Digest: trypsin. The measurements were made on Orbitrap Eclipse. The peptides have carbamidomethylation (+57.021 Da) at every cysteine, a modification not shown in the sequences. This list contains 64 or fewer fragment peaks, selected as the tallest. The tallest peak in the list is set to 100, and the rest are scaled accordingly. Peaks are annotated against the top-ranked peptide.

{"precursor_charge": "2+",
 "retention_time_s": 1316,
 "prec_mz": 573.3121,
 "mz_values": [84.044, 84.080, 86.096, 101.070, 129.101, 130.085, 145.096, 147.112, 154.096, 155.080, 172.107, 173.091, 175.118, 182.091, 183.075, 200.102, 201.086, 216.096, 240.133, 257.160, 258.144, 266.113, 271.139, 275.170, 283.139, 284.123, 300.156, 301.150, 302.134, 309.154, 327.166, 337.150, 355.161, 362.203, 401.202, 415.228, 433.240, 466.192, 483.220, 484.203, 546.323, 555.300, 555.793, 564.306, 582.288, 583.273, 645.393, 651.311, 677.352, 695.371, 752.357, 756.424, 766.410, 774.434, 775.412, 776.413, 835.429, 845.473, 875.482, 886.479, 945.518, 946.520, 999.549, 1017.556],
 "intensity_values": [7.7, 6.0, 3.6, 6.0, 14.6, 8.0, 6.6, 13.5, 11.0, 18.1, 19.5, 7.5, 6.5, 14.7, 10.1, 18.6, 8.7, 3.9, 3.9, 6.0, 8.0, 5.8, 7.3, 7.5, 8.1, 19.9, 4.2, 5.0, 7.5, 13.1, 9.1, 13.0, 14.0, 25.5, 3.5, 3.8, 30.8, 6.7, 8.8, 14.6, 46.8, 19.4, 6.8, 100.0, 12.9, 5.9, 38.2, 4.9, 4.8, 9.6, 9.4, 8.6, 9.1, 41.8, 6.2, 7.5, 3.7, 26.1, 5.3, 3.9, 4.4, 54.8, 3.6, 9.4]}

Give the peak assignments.
immonium Q-NH3 (84.044), immonium K-NH3 (84.080), immonium L/I (86.096), a1 (101.070), y1-H2O (129.101), y1-NH3 (130.085), internal AT-CO (145.096), y1 (147.112), internal AT-H2O (155.080), a2 (172.107), internal AT (173.091), b2-H2O (182.091), b2-NH3 (183.075), b2 (200.102), internal AQ[Deamidated] (201.086), internal SQ (216.096), y2-H2O (257.160), y2-NH3 (258.144), y2 (275.170), b3-H2O (283.139), b3-NH3 (284.123), internal AQ[Deamidated]V (300.156), b3 (301.150), internal TAQ[Deamidated] (302.134), b4-NH3 (355.161), y3 (362.203), internal TAQ[Deamidated]V (401.202), y4-H2O (415.228), y4 (433.240), b5-H2O (483.220), b5-NH3 (484.203), y5 (546.323), parent-H2O 2+ (564.306), b6-H2O (582.288), b6-NH3 (583.273), y6 (645.393), b7-H2O (695.371), y7-H2O (756.424), b8-H2O (766.410), y7 (774.434), y8 (845.473), y9 (946.520), y10-H2O (999.549), y10 (1017.556)

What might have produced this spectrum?
* QATAQ[Deamidated]VLASQK 0.99

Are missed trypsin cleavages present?
None were missed.

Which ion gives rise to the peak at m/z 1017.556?
That's y10 at m/z 1017.556, in other words the last 10 residues (ATAQVLASQK), charge 1+.

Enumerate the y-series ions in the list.
y1, y2, y3, y4, y5, y6, y7, y8, y9 and y10.

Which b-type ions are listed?
b2 and b3.